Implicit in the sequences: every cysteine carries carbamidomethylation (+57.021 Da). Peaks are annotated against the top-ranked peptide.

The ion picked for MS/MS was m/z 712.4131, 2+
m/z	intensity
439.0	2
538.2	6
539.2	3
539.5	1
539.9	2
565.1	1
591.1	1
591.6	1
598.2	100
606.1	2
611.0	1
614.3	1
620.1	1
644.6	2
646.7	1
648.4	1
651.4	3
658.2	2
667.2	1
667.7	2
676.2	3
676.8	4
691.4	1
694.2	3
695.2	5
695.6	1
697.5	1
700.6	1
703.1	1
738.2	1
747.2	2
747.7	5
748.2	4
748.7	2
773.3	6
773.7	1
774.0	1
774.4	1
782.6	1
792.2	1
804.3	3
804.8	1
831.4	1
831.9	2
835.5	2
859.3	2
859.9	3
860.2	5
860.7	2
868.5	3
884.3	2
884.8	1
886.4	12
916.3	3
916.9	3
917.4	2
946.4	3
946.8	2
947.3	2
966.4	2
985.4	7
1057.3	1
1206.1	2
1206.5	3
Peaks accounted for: [(658.2, "y(6)"), (773.3, "y(7)"), (886.4, "y(8)"), (985.4, "y(9)"), (598.2, "y(11)^2"), (538.2, "b(5)"), (651.4, "b(6)"), (1206.5, "b(11)"), (868.5, "y(8)-H2O"), (748.2, "b(7)-H2O"), (539.2, "b(5) 13C")]
First choice: DIPIVIDPVMIAK - very strong, 99%
Modified residues: none | Monoisotopic mass: 1422.8156 Da | Intensity explained: 59% | Backbone bonds with an ion: 6 of 12 | Precursor neutral mass: 1422.812 Da | Order not shown by the fragments: D1-I2, P3-I4, P8-I11, A12-K13

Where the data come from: Sample source (organism): Rhizobium cf. leguminosarum. The study examines how Rhizobium leguminosarum metabolises sulfoquinovose by comparing whole-cell proteomes of cultures grown with and without sulfoquinovose. Five biological replicates per growth condition were analysed by label-free quantification. The peptides come from proteins digested with trypsin. Measured on LTQ Orbitrap Elite (CID). MS2 resolution: low (0.5 m/z tolerance).